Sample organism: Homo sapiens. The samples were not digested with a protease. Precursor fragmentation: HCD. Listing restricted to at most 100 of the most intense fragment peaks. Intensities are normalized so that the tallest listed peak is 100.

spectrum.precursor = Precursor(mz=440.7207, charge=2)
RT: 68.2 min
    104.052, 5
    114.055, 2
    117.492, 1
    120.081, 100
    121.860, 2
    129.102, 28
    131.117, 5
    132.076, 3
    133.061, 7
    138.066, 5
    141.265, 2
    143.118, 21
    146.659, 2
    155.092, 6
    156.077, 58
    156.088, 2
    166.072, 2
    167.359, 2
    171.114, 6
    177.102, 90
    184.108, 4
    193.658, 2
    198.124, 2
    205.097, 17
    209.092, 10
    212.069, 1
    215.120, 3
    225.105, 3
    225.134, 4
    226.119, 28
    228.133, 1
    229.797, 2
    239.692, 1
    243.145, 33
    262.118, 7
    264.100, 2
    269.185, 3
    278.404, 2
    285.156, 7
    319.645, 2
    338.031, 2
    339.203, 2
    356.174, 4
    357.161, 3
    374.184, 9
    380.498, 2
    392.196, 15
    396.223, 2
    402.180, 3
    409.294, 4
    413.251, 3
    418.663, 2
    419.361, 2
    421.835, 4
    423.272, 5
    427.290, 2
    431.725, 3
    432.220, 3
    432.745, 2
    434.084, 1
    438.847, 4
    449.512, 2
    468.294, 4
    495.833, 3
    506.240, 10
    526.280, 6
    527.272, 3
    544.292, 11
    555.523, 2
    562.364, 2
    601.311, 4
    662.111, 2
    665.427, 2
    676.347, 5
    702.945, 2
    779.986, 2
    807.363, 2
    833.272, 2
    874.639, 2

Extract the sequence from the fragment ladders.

At charge 2+, a precursor m/z of 440.7207 gives a neutral mass of 879.427 Da.

y ladder as read from the C-terminus, with water plus a proton (19.018) as the base:
y 133.061: +114.043 = a mass that would fit N, or G + G
y 264.100: +131.039 = M
y 392.196: +128.096 = K
y 506.240: +114.044 = N
y 676.347: +170.107 = a gap consistent with A + V, or G + L/I
Gap between the last y ion and the whole peptide (MH+): 204.09 = a gap consistent with F + G

The b ions, taken from the N-terminus, build up from a proton (1.007):
b2 205.097: +204.090 = a gap consistent with F + G
b3 262.118: +57.021 = G

From b 262.118, y 506.240 and the neutral mass: 113.08 = L/I

What the steps support is [gap 204.090]GLNKM[gap 114.043]; they leave the rest open. L = Leu or Ile.

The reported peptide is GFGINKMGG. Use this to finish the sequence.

204.090: GF, 204.090 by calculation
114.043: GG, 114.043 by calculation
Peptide mass: 879.427 Da (calculated).

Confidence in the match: confident
Marked peaks:
120.081 → imm F
177.102 → a2+
243.145 → internal NK
143.118 → internal GI-CO
205.097 → b2+
392.196 → y4+
506.240 → y5+
374.184 → y4-H2O+
262.118 → b3+
285.156 → internal GIN
133.061 → y2+
171.114 → internal GI
676.347 → y7+
104.052 → imm M
413.251 → internal GINK
264.100 → y3+
228.133 → internal IN